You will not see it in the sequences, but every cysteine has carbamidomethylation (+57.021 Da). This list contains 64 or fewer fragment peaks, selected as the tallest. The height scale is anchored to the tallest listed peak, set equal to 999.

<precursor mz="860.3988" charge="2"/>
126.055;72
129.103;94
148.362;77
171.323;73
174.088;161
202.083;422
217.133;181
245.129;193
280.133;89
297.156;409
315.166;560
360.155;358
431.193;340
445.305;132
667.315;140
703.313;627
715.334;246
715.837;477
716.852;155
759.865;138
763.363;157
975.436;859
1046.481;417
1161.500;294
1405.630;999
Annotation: 763.363 is y7, 975.436 is y9 +PD, 1046.481 is y10 +A, 1161.500 is y11 +D, 1405.630 is y13 +PF, 703.313 is y13++, 759.865 is y14++ +L, 202.083 is b2 +NS, 315.166 is b3 +L, 129.103 is y1-H2O, 297.156 is b3-H2O, 174.088 is a2, 217.133 is int(PF-CO), 245.129 is int(PF), 360.155 is int(PFD), 431.193 is int(PFDA)
Match: NSLPFDAPDSSQEGQK [0.90]
Mass error: +4.8 ppm; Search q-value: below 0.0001; Protein match: Hyccin 2 (Hycc2, Q8C729); Position in protein: 284-299; Taxon: Mus musculus; Observed mass: 1718.783 Da; Residues whose order the peaks leave open: N1-S2, P4-F5, P8-D9, S10-K16

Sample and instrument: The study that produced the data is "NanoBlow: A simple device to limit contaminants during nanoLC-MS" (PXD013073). Sample species: Mus musculus. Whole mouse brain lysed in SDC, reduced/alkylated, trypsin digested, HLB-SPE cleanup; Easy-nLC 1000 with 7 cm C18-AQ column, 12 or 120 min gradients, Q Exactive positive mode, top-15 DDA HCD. Recorded for this sample: material: brain tryptic digest; dose: 100 ng peptide injected. Proteins were proteolysed with trypsin. Acquisition details: instrument Q Exactive, fragmentation HCD.